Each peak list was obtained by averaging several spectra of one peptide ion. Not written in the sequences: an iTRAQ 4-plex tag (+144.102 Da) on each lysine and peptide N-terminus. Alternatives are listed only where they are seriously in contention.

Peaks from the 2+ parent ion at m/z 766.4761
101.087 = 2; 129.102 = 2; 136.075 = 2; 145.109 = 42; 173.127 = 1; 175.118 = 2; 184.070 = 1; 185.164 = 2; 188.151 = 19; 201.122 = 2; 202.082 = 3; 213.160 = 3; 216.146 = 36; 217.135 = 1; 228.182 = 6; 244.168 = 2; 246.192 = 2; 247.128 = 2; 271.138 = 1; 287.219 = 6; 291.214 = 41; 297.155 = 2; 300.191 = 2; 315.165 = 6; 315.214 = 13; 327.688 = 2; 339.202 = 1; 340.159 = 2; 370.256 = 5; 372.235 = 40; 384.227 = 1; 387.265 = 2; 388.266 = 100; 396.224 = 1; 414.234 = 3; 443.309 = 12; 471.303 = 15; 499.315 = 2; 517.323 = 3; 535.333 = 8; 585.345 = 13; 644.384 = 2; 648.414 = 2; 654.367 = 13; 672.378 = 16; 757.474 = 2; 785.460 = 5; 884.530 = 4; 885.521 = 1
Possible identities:
#1 AVGVNSIVLFPK | confident, 99%
Modifications: only the fixed ones
Calculated mass: 1530.9377 Da
Bonds covered: 11 of 11
Source protein: Delta-aminolevulinic acid dehydratase 1, chloroplastic (HEMB1, Q9SFH9)
Residues: 170-181
Species: Arabidopsis thaliana
Interpreted peaks:
101.087 = 2 <unknown>; 129.102 = 2 <unknown>; 136.075 = 2 <unknown>; 145.109 = 42 <tag ion>; 173.127 = 1 <int(SI-CO)>; 175.118 = 2 <unknown>; 184.070 = 1 <int(NS-H2O)>; 185.164 = 2 <int(IV-CO)>; 188.151 = 19 <a1>; 201.122 = 2 <int(SI)>; 202.082 = 3 <int(NS)>; 213.160 = 3 <int(IV)>; 216.146 = 36 <b1>; 217.135 = 1 <unknown>; 228.182 = 6 <unknown>; 244.168 = 2 <unknown>; 246.192 = 2 <unknown>; 247.128 = 2 <unknown>; 271.138 = 1 <int(GVN)>; 287.219 = 6 <a2>; 291.214 = 41 <y1>; 297.155 = 2 <int(NSI-H2O)>; 300.191 = 2 <int(SIV)>; 315.165 = 6 <int(NSI)>; 315.214 = 13 <b2>; 327.688 = 2 <unknown>; 339.202 = 1 <unknown>; 340.159 = 2 <unknown>; 370.256 = 5 <y2-H2O>; 372.235 = 40 <b3>; 384.227 = 1 <unknown>; 387.265 = 2 <unknown>; 388.266 = 100 <y2>; 396.224 = 1 <unknown>; 414.234 = 3 <int(VNSI)>; 443.309 = 12 <a4>; 471.303 = 15 <b4>; 499.315 = 2 <unknown>; 517.323 = 3 <y3-H2O>; 535.333 = 8 <y3>; 585.345 = 13 <b5>; 644.384 = 2 <a6>; 648.414 = 2 <y4>; 654.367 = 13 <b6-H2O>; 672.378 = 16 <b6>; 757.474 = 2 <p-H2O++>; 785.460 = 5 <b7>; 884.530 = 4 <b8>; 885.521 = 1 <b8 isotope>

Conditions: Sample source (organism): Arabidopsis thaliana. Fragmented using HCD.